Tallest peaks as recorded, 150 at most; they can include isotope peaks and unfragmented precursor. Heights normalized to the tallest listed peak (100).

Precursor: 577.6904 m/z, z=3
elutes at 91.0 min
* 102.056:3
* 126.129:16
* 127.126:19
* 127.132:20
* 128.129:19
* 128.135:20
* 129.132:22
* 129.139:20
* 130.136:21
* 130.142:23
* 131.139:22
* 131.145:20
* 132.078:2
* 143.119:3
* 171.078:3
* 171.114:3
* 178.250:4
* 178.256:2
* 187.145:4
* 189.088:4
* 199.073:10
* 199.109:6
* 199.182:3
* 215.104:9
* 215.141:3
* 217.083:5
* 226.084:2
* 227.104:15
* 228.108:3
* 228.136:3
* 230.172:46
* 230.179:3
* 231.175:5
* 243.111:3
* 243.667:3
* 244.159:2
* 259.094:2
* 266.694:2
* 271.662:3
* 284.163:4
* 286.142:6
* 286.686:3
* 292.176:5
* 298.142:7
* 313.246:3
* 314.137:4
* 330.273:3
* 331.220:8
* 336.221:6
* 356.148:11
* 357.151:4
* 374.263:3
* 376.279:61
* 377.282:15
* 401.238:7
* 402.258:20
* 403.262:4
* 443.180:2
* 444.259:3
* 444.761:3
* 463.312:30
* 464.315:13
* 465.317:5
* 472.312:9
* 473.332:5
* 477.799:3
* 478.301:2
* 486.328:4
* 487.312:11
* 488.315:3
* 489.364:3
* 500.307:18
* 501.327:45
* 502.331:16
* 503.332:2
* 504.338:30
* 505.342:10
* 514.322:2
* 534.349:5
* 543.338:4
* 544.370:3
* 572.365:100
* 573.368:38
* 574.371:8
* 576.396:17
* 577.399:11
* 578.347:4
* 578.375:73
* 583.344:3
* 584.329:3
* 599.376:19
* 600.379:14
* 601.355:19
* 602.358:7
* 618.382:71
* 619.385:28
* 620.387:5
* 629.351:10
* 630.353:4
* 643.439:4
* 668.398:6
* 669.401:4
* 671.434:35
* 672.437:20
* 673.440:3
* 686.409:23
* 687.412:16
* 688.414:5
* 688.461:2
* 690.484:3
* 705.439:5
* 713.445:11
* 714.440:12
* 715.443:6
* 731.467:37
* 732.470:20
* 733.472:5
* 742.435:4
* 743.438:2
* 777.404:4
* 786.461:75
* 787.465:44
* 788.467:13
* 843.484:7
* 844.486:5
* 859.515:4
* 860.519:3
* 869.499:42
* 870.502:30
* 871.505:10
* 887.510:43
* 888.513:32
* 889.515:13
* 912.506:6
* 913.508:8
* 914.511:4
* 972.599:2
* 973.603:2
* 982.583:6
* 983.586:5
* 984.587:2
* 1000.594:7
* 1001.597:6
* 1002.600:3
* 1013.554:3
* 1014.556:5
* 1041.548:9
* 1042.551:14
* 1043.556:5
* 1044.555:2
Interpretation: [TMT6plex]-TAVAVDTIINQK[TMT6plex]
Posterior probability: 0.99
PTMs: a TMT 6/10/11-plex tag on the N-terminus and a TMT 6/10/11-plex tag on K12; Elemental formula: C71[13C]8H137N17[15N]2O23; Error: +8.6 ppm; Explained intensity: 72%; Taxon: Desulfitobacterium hafniense; Precursor neutral mass: 1730.049 Da
Fragment annotation:
126.129 → tag reporter
127.126 → tag reporter
127.132 → tag reporter
128.129 → tag reporter
128.135 → tag reporter
129.132 → tag reporter
129.139 → tag reporter
130.136 → tag reporter
130.142 → tag reporter
131.139 → tag reporter
131.145 → tag reporter
143.119 → int(AV-28)
171.114 → int(AV)
187.145 → int(TI-28)
189.088 → int(DT-28)
199.073 → int(DT-18)
215.104 → int(VD)
215.141 → int(TI)
217.083 → int(DT)
228.136 → int(IN)
230.172 → intact tag
231.175 → intact tag isotope
243.111 → int(NQ)
244.159 → y2-17^2
286.142 → int(AVD)
331.220 → b1
374.263 → a2
376.279 → y1
377.282 → y1 isotope
402.258 → b2
403.262 → b2 isotope
473.332 → a3
486.328 → y2-18
487.312 → y2-17
488.315 → y2-17 isotope
501.327 → b3
502.331 → b3 isotope
503.332 → b3 2nd isotope
504.338 → y2
505.342 → y2 isotope
544.370 → a4
572.365 → b4
573.368 → b4 isotope
574.371 → b4 2nd isotope
601.355 → y3-17
602.358 → y3-17 isotope
618.382 → y3
619.385 → y3 isotope
620.387 → y3 2nd isotope
643.439 → a5
671.434 → b5
672.437 → b5 isotope
673.440 → b5 2nd isotope
714.440 → y4-17
715.443 → y4-17 isotope
731.467 → y4
732.470 → y4 isotope
733.472 → y4 2nd isotope
786.461 → b6
787.465 → b6 isotope
788.467 → b6 2nd isotope
859.515 → a7
860.519 → a7 isotope
869.499 → b7-18
870.502 → b7-18 isotope
871.505 → b7-18 2nd isotope
887.510 → b7
888.513 → b7 isotope
889.515 → b7 2nd isotope
972.599 → a8
973.603 → a8 isotope
982.583 → b8-18
983.586 → b8-18 isotope
984.587 → b8-18 2nd isotope
1000.594 → b8
1001.597 → b8 isotope
1002.600 → b8 2nd isotope
Probably co-isolated: [TMT6plex]-GNVVSPEEIISK[TMT6plex], 3+, precursor 577.35. Ions: b2 401.238, y2 463.312, b3 500.307, y3 576.396, b4 599.376, b5 686.409, b7 912.506, b8 1041.548

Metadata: The sample derives from Desulfitobacterium hafniense DCB-2. Experimental condition: strain: DCB-2; material: cells; extract: OFF-Gel peptide fraction; fraction: 02. Proteins were proteolysed with trypsin. Note that the data were acquired on Orbitrap Fusion Lumos with HCD fragmentation.